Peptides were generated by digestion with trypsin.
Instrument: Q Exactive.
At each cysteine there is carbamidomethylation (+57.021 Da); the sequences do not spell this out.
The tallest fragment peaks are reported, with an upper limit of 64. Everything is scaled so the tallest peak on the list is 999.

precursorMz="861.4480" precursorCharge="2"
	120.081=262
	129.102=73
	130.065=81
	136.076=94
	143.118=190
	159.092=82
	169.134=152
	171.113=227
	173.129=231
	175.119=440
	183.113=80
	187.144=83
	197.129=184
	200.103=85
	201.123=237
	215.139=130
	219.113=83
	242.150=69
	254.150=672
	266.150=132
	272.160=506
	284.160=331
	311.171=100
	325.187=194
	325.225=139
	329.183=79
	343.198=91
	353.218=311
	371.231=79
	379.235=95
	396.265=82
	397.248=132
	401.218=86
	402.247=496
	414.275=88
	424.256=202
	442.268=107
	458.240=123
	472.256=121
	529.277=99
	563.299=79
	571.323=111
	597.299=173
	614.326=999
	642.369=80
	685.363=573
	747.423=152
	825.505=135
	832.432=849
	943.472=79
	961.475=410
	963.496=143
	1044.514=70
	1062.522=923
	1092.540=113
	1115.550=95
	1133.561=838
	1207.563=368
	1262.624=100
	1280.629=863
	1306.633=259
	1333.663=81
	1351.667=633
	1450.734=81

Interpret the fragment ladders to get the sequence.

Precursor at m/z 861.4480 and 2+, hence neutral mass 1720.881 Da.

From a start of water plus a proton (19.018), the y ions read from the C-terminal end:
y1 175.119: +156.101 = R
y3 402.247: +227.128 = a gap that fits A + R, or L/I + N, or Q + V (order open)
y5 614.326: +212.079 = a gap that fits D + P (order open)
y6 685.363: +71.037 = A
y7 832.432: +147.069 = F
y8 961.475: +129.043 = E
y9 1062.522: +101.047 = T
y10 1133.561: +71.039 = A
y11 1280.629: +147.068 = F
y12 1351.667: +71.038 = A
y13 1450.734: +99.067 = V
The whole peptide (MH+) lies 271.15 above the last y ion, matching residues left unassigned

From a start of one proton (1.007), the b ions read from the N-terminal end:
b2 171.113: +170.106 = a gap that fits A + V, or G + L/I (order open)
b3 272.160: +101.047 = T
b4 371.231: +99.071 = V
b5 442.268: +71.037 = A

From these steps alone: <gap 170.106>TVAFATEFA<gap 212.079><gap 227.128>R.

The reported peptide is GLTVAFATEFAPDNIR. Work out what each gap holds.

170.106: GL, 170.106 by calculation
212.079: PD, 212.080 by calculation
227.128: NI, 227.127 by calculation
The whole peptide comes to 1720.878 Da, against 1720.881 measured.

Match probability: 99%
Ion assignments: 614.326: y5, 1062.522: y9, 1280.629: y11, 832.432: y7, 1133.561: y10, 254.150: b3-H2O, 1351.667: y12, 685.363: y6, 272.160: b3, 402.247: y3, 175.119: y1, 961.475: y8, 353.218: b4-H2O, 120.081: Imm-F, 201.123: int TV, 173.129: int TV-CO, 171.113: b2, 424.256: b5-H2O, 143.118: a2, 197.129: int LT-H2O, 597.299: y5-NH3, 215.139: int LT, 571.323: b6-H2O, 442.268: b5, 1262.624: y11-H2O, 1115.550: y10-H2O, 414.275: a5, 219.113: int AF, 187.144: int LT-CO, 1333.663: y12-H2O, 1450.734: y13, 183.113: int TV-H2O, 943.472: y8-H2O, 371.231: b4, 1044.514: y9-H2O